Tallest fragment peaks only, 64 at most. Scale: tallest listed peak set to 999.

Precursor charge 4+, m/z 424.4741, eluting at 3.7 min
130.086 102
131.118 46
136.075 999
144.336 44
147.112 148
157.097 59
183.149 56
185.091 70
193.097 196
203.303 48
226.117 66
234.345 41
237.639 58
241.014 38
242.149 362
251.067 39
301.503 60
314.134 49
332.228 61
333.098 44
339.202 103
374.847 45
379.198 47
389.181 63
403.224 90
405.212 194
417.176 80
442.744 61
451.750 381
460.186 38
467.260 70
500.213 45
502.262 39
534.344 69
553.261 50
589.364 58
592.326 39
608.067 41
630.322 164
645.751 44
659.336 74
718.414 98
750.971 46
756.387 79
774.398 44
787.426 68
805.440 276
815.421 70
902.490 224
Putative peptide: LQYPAGYPSEKEGKK (99%)
Elemental formula: C77H119N19O24
Calculated monoisotopic mass: 1693.8675 Da
Mass error: -0.1 ppm
Cleavages seen: 10 of 14
Protein match: E3 ubiquitin-protein ligase UHRF2 (Uhrf2, Q7TMI3)
Location: 636-650
Residues the ladder does not order: L1-Q2, A5-G6, K11-E12, G13-K14
Fragment annotation:
147.112 y1 +K
332.228 y3 +GK
589.364 y5 +KE
718.414 y6 +E
805.440 y7 +S
403.224 y7²⁺
902.490 y8 +P
451.750 y8²⁺
301.503 y8³⁺
242.149 b2 +LQ
405.212 b3 +Y
502.262 b4 +P
630.322 b6 +AG
130.086 y1-NH3
787.426 y7-H2O
442.744 y8-H2O²⁺
157.097 internal PS-CO
185.091 internal PS
226.117 internal PAG
314.134 internal PSE
389.181 internal QYP
136.075 immonium Y

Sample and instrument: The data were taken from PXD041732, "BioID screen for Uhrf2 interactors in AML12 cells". The sample was obtained from Mus musculus. The sample: strain: AML12; material: hepatocyte cell line cells; genotype: doxycycline-inducible Uhrf2-BioID; treatment: doxycycline + MG-132; dose: doxycycline 10 ug/ml, MG-132 5 uM; medium: DMEM, 10% FBS, 1% penicillin/streptomycin, 50 uM biotin; extract: streptavidin pull-down of biotinylated proteins. The enzyme used for digestion was trypsin. Instrument for these spectra: Q Exactive HF.